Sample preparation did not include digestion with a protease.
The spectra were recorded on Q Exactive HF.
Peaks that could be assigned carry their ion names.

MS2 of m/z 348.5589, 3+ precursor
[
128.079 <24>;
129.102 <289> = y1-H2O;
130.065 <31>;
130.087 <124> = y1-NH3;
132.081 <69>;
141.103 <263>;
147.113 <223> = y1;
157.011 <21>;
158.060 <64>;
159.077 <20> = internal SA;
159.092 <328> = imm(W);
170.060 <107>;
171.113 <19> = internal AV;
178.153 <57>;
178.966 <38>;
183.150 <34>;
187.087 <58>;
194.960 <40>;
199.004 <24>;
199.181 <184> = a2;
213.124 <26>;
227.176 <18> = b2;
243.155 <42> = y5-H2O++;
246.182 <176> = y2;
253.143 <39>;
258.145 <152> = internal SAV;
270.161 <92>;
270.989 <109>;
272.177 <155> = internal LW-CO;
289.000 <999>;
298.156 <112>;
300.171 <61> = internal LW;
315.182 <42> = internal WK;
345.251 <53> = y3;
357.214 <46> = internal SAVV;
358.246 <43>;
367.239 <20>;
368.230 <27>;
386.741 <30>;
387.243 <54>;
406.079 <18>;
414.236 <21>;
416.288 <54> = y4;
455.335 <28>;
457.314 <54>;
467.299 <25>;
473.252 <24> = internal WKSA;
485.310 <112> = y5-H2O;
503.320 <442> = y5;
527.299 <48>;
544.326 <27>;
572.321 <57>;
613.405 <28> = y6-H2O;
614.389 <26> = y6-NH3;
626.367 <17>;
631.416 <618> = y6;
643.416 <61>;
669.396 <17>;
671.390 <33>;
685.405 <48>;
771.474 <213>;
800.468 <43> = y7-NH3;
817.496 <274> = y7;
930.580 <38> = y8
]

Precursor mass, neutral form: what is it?
By the relation M = (m/z − 1.00728) × 3, M is 1042.655 Da.

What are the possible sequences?
ILWKSAVVK (secure, 99%)

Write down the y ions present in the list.
y1, y2, y3, y4, y5, y6, y7 and y8.

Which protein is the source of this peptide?
ADP-ribosylation factor-like protein 17 (ARL17A, Q8IVW1), residues 169 to 177.

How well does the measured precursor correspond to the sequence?
By calculation the m/z is 348.5586, which means an error of +0.9 ppm.

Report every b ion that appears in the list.
b2.